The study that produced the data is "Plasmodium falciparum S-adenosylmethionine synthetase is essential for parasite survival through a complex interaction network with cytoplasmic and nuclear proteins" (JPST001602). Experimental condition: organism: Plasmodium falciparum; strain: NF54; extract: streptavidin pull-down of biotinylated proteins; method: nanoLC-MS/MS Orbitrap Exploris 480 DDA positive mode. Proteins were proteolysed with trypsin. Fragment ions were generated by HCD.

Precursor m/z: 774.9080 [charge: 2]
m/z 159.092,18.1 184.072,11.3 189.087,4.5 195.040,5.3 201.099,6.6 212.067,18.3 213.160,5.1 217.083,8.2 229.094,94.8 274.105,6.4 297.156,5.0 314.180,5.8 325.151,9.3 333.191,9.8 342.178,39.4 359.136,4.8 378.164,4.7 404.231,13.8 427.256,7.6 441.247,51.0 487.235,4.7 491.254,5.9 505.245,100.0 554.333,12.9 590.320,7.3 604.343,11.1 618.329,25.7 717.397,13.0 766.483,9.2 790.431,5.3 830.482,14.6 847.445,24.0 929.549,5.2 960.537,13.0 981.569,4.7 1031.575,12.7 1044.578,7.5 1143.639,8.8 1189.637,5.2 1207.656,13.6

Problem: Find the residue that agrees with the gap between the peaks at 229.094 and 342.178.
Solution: The separation is 113.084, consistent with leucine or isoleucine (L/I) at residue mass 113.084.

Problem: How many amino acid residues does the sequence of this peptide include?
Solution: It has 14 residues.

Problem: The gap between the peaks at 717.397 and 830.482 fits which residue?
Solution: It works out to 113.085, which fits leucine or isoleucine (L/I) (residue mass 113.084).

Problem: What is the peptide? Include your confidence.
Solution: NNIYDVLVIPGGM[Oxidation]K, 98%

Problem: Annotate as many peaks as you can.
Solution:
- 618.329: y6
- 717.397: y7 +V
- 830.482: y8 +L
- 929.549: y9 +V
- 229.094: b2 +NN
- 342.178: b3 +I
- 505.245: b4 +Y
- 1044.578: b9
- 441.247: y5-CH4SO
- 554.333: y6-CH4SO
- 766.483: y8-CH4SO
- 1143.639: y11-CH4SO
- 1189.637: y11-H2O
- 212.067: b2-NH3
- 325.151: b3-NH3
- 487.235: b4-H2O
- 201.099: a2
- 314.180: a3
- 213.160: internal VL
- 359.136: internal PGGM[Oxidation]
- 378.164: internal YDV
- 427.256: internal DVLV
- 491.254: internal IYDV